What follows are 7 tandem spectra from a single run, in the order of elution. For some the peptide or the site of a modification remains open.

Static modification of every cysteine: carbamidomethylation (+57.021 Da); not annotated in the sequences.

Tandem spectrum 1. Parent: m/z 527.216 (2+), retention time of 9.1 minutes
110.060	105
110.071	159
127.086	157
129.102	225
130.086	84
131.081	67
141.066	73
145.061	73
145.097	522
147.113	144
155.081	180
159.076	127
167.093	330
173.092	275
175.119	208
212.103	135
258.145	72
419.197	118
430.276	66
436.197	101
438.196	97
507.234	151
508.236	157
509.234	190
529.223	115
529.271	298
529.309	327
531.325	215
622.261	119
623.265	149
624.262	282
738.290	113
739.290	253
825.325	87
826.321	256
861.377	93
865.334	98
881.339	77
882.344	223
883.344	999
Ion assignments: 175.119: y1+, 436.197: y3+, 507.234: y4+, 622.261: y5+, 881.339: y8+, 173.092: b2+, 155.081: b2-H2O+, 212.103: b3-H2O+, 145.097: a2+
Ranking:
1. ATGSDDATCR: high, 99%
Mods: only the fixed ones | Calculated monoisotopic mass: 1052.4193 Da | Intensity explained: 24% | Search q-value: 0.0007 | Observed mass: 1052.417 Da

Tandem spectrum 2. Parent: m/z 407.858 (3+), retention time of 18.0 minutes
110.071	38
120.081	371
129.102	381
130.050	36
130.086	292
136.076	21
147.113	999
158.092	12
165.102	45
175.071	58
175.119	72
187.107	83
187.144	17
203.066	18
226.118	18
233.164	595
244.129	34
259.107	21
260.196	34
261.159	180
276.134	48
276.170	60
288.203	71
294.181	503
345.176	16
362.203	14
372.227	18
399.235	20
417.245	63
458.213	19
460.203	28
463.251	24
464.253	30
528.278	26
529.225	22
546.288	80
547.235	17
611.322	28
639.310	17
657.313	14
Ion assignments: -
Ranking: no reliable match
Observed mass: 1220.552 Da

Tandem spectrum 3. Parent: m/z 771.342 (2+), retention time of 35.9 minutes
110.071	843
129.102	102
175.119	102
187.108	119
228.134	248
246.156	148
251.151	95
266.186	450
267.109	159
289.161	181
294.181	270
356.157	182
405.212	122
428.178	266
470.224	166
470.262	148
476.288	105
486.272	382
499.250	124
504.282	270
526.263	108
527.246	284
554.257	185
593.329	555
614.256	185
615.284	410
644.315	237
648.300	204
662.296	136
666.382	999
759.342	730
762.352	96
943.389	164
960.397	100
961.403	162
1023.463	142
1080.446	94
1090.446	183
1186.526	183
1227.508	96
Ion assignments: 356.157: y3+, 943.389: y8+, 1080.446: y9+, 228.134: b2+, 1023.463: b9+, 1186.526: b10+, 662.296: b11++, 110.071: H immonium
Ranking:
1. LNFSHGTHEYHAE: fairly high, 90%
Mods: none | Calculated monoisotopic mass: 1540.6695 Da | Intensity explained: 20% | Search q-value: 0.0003 | Observed mass: 1540.669 Da

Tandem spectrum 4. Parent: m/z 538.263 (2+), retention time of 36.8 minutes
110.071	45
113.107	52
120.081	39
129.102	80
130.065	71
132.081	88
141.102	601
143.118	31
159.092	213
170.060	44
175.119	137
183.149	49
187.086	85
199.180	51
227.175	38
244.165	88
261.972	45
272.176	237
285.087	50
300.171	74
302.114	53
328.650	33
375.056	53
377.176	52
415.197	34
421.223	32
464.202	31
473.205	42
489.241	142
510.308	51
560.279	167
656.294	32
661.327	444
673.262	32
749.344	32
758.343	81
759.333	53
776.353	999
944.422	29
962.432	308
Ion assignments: 175.119: y1+, 489.241: y4+, 560.279: y5+, 661.327: y6+, 776.353: y7+, 962.432: y8+, 300.171: b2+, 415.197: b3+, 758.343: y7-H2O+, 759.333: y7-NH3+, 944.422: y8-H2O+, 473.205: y8-NH3++, 272.176: a2+, 302.114: internal WD, 159.092: W immonium
Ranking:
1. IWDTAGQER: fairly high, 85%
2. LWDTAGQER: very low, 10%
Mass alone cannot separate the I and L versions.
Mods: none | Calculated monoisotopic mass: 1074.5094 Da | Intensity explained: 63% | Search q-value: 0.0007 | Observed mass: 1074.511 Da

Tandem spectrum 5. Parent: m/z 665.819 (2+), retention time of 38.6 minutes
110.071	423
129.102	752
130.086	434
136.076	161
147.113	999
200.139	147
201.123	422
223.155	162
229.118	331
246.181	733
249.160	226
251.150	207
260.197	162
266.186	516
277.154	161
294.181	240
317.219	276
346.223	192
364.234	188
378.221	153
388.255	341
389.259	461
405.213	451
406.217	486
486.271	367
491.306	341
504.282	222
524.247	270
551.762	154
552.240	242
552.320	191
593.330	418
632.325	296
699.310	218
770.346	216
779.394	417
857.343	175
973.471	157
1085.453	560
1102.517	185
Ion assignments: 147.113: y1+, 246.181: y2+, 632.325: y6+, 779.394: y7+, 973.471: y9+, 1102.517: y10+, 551.762: y10++, 229.118: b2+, 552.240: b5+, 699.310: b6+, 770.346: b7+, 1085.453: b10+, 129.102: y1-H2O+, 130.086: y1-NH3+, 201.123: a2+, 524.247: a5+, 110.071: H immonium
Ranking:
1. VEEGHFAAEDVK: high, 99%
Mods: none | Calculated monoisotopic mass: 1329.6201 Da | Intensity explained: 52% | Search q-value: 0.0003 | Observed mass: 1329.623 Da

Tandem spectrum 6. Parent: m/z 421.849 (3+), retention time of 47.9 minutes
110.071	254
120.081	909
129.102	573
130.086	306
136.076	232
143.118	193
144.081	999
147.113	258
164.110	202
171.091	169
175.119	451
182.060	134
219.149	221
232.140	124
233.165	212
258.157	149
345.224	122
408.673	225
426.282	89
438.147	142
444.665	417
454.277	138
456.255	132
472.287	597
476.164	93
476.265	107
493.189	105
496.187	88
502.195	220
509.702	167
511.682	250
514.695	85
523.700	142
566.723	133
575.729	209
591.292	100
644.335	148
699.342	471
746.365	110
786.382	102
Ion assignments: 147.113: y1+, 502.195: y10++, 575.729: y11++, 129.102: y1-H2O+, 130.086: y1-NH3+, 493.189: y10-H2O++, 566.723: y11-H2O++, 233.165: a2+, 120.081: F immonium
Ranking:
1. LFVSGACDASAK plus a calcium ion in place of two protons (+37.947 Da), site not determined: low, 40%
Observed mass: 1262.525 Da

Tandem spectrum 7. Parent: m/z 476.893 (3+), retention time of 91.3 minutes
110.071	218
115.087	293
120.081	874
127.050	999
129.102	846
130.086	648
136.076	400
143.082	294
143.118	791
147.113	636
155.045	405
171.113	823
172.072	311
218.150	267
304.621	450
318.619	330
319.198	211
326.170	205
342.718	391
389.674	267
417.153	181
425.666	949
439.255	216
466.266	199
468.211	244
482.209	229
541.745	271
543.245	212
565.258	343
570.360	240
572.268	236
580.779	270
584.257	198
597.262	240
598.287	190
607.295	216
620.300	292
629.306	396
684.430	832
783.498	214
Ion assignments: 147.113: y1+, 218.150: y2+, 319.198: y3+, 466.266: y4+, 580.779: y10++, 629.306: y11++, 172.072: b2+, 129.102: y1-H2O+, 130.086: y1-NH3+, 572.268: y10-NH3++, 620.300: y11-H2O++, 155.045: b2-NH3+, 120.081: F immonium
Ranking:
1. GNPTVEVDLFTAK + a calcium ion in place of two protons (+37.947 Da) (site open): fairly high, 90%
Observed mass: 1427.657 Da

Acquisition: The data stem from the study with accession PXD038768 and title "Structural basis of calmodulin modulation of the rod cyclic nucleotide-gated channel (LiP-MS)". The biological material was derived from Bos taurus. Rod outer segments in LiP buffer, calmodulin titration, 5 min proteinase K or water, boiled, deoxycholate, TCEP/iodoacetamide, trypsin/Lys-C, C18 cleanup; Easy-nLC 1200 C18 120 min gradient, Orbitrap Exploris 480, 41-window DIA; pooled DDA for library. The sample: material: rod outer segment membranes. Peptides were generated by digestion with trypsin. Spectra were recorded on Orbitrap Exploris 480 using HCD fragmentation.